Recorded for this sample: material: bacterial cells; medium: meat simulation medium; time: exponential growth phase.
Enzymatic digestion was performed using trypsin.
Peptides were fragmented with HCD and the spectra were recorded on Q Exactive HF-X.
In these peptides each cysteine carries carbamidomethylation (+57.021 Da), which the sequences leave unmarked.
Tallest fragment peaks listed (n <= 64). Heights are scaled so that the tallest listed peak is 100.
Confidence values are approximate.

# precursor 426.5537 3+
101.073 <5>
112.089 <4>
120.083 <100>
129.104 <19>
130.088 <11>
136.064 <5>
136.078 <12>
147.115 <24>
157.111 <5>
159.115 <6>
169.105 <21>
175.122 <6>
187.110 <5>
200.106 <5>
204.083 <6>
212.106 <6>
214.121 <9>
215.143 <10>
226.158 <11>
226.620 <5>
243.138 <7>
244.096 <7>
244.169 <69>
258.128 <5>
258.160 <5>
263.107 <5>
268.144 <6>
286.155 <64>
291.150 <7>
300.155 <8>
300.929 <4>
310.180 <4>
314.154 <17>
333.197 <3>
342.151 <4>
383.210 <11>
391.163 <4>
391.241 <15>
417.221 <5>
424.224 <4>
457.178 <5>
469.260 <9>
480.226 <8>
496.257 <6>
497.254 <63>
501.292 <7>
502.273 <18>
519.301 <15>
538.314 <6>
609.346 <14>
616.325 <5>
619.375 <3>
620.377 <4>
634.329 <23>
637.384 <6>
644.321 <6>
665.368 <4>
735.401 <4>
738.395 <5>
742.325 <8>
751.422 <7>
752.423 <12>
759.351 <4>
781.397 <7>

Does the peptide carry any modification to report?
No.

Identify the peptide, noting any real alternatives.
1) REPNFDQFPK [99%]

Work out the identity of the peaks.
120.08 immonium F
244.17 y2
286.16 b2
497.25 b4
147.12 y1
634.33 y5
129.10 y1-H2O
502.27 y4-NH3
314.15 b5-NH3 2+
391.24 y3
519.30 y4
383.21 b3
130.09 y1-NH3
226.16 y2-H2O
469.26 a4
742.33 b6-NH3
480.23 b4-NH3
244.10 internal DQ
781.40 y6
501.29 y4-H2O
644.32 b5
212.11 internal PN
268.14 b2-H2O
101.07 immonium Q
263.11 internal FD
258.16 a2
616.33 a5
112.09 immonium R-NH3
759.35 b6

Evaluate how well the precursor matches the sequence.
Referenced to the computed m/z of 426.5473, the error is +15.0 ppm.